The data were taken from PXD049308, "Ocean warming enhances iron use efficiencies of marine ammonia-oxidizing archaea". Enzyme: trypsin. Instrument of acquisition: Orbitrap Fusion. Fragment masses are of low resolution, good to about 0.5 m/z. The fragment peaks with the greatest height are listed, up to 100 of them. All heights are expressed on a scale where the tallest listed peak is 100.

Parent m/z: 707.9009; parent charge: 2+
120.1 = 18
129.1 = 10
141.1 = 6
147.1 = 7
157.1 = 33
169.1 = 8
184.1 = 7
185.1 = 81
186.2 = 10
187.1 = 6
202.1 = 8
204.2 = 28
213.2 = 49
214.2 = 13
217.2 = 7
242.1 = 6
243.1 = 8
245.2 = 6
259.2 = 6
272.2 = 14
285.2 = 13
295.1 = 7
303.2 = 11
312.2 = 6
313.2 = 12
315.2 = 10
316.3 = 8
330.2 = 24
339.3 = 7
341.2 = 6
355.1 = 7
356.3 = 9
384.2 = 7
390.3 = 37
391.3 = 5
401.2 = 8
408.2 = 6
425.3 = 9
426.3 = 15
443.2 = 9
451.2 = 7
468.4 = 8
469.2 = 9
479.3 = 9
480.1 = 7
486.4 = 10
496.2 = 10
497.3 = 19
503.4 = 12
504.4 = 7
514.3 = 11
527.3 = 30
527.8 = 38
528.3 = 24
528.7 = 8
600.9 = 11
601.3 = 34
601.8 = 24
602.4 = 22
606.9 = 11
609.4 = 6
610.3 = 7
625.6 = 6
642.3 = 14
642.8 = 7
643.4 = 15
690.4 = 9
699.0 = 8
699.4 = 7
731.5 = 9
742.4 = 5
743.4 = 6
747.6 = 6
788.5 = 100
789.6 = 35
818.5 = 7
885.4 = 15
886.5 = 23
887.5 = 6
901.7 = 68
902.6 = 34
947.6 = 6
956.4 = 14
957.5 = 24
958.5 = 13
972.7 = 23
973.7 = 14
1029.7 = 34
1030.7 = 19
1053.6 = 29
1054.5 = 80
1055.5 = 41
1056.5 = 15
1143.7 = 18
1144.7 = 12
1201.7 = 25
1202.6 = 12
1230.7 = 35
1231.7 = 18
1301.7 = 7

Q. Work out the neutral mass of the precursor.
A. (m/z − 1.00728) × 2 = 1413.787 Da.

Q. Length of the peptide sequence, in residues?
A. Number of residues: 15.

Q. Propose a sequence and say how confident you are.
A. IASNGAIGEVISVGK
Confidence: very strong, 99%
Next best: none close

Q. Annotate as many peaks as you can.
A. 129.1 -> y1-H2O | 147.1 -> y1 | 157.1 -> a2 | 185.1 -> b2 | 204.2 -> y2 | 272.2 -> b3 | 285.2 -> y3-H2O | 303.2 -> y3 | 390.3 -> y4 | 391.3 -> y4 13C | 425.3 -> b5-H2O | 426.3 -> b5-NH3 | 443.2 -> b5 | 486.4 -> a6 or y5-NH3 | 496.2 -> b6-H2O | 497.3 -> b6-NH3 | 503.4 -> y5 | 514.3 -> b6 | 602.4 -> y6 | 609.4 -> b7-H2O | 610.3 -> b7-NH3 | 699.0 -> precursor-H2O(2+) | 731.5 -> y7 | 788.5 -> y8 | 789.6 -> y8 13C | 901.7 -> y9 | 902.6 -> y9 13C | 972.7 -> y10 | 973.7 -> y10 13C | 1029.7 -> y11 | 1030.7 -> y11 13C | 1143.7 -> y12 | 1144.7 -> y12 13C | 1230.7 -> y13 | 1231.7 -> y13 13C | 1301.7 -> y14

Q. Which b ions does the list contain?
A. b2, b3, b5 and b6.

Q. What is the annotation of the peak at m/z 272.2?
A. The signal at m/z 272.2 corresponds to b3, namely the first 3 residues (IAS), charge 1+.

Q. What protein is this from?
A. Phosphoglycerate mutase (Nmar_0537, A9A220), residues 41 to 55.